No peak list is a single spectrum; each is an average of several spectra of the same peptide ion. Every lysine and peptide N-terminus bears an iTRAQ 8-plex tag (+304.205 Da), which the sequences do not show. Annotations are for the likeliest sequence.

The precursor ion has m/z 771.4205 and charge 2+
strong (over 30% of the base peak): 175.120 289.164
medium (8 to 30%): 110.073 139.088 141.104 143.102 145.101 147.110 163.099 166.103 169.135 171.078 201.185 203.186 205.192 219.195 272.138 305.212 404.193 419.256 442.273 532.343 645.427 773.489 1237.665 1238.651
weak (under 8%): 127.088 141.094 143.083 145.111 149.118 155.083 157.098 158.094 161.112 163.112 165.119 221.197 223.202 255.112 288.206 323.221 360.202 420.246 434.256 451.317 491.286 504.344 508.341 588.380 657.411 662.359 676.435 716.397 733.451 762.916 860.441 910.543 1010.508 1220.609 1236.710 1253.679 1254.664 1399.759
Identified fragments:
y1 175.120
y2 289.164
y3 404.193
y8 1010.508
b1 419.256
b2 532.343
b3 645.427
b4 773.489
b5 910.543
b8 1253.679
y1-NH3 158.094
y2-NH3 272.138
a2 504.344
p-NH3 2+ 762.916
H immonium 110.073
whole tag 305.212
b8 13C 1254.664
Top hit: NIIQHVEN[Deamidated]NR
Certainty: 0.99
Modified residues: deamidation on N8 | Elemental formula: C58[13C]7H108N21[15N]O21 | Theoretical neutral mass: 1540.8265 Da

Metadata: The material is from Escherichia coli. Fragmented by HCD.